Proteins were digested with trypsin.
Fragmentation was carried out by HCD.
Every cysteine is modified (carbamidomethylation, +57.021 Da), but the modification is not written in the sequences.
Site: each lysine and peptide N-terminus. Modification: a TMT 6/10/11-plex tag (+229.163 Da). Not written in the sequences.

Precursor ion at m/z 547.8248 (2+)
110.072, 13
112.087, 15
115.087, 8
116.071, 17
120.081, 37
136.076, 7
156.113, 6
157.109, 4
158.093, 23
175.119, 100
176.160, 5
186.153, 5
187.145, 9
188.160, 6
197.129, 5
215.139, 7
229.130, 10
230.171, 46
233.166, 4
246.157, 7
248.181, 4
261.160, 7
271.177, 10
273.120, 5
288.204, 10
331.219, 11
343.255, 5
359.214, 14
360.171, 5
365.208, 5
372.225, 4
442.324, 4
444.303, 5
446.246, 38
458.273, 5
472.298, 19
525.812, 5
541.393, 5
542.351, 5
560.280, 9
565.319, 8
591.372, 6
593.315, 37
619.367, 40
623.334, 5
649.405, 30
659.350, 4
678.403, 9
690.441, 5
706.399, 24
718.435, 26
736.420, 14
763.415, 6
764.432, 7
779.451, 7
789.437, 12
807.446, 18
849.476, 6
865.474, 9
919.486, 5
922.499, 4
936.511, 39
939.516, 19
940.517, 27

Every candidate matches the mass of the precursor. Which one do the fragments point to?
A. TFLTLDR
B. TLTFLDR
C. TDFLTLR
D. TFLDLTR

C

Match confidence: 99%
Peak annotations: 112.087 [imm R-NH3], 120.081 [imm F], 157.109 [y1-H2O+], 158.093 [y1-NH3+], 175.119 [y1+], 187.145 [internal LT-CO], 197.129 [internal LT-H2O], 215.139 [internal LT], 230.171 [cleaved tag], 233.166 [internal FL-CO], 261.160 [internal FL], 271.177 [y2-NH3+], 288.204 [y2+], 331.219 [b1+], 372.225 [y3-NH3+], 446.246 [b2+], 565.319 [a3+], 593.315 [b3+], 649.405 [y5+], 678.403 [a4+], 706.399 [b4+], 764.432 [y6+], 779.451 [a5+], 789.437 [b5-H2O+], 807.446 [b5+]